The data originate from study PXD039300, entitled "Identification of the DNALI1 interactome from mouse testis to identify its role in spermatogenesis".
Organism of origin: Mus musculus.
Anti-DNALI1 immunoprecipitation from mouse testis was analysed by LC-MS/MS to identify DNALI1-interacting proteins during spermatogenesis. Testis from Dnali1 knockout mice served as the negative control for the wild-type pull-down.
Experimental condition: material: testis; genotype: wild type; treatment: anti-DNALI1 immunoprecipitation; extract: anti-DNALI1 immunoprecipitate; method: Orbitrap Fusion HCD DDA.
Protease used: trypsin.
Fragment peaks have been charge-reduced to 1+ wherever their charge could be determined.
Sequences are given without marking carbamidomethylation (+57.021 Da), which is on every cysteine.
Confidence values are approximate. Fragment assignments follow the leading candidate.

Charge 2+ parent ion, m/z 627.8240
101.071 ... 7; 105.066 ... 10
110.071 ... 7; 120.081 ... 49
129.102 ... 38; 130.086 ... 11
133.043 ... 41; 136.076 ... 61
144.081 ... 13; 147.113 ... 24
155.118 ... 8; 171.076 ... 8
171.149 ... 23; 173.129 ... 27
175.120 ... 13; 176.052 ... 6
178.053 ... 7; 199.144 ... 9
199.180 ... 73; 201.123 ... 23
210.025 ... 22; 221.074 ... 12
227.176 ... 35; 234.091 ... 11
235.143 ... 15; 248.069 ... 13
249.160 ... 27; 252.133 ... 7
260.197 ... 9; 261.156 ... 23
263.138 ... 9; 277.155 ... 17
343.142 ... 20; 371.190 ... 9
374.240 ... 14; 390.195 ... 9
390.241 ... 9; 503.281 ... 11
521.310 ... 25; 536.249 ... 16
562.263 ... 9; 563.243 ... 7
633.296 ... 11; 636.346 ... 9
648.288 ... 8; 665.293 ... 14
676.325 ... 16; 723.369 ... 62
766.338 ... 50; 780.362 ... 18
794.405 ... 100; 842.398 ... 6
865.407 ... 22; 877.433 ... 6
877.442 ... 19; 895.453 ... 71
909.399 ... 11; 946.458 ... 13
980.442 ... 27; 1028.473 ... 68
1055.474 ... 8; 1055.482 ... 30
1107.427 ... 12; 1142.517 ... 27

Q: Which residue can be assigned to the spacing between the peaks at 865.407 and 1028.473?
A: With a residue mass of 163.063, tyrosine (Y) matches the gap of 163.066.

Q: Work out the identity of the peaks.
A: 147.113: y1 +K, 261.156: y2 +N, 536.249: y5 +GSM, 665.293: y6 +E, 766.338: y7 +T, 865.407: y8 +V, 1028.473: y9 +Y, 227.176: b2 +LI, 390.241: b3 +Y, 129.102: y1-H2O, 130.086: y1-NH3, 199.180: a2, 136.076: Y immonium

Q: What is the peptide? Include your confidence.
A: {"LIYVTEGSMNK": "near certain"}

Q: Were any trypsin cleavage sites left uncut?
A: None.

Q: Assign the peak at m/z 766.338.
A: m/z 766.338, ion y7, the last 7 residues (TEGSMNK), charge 1+.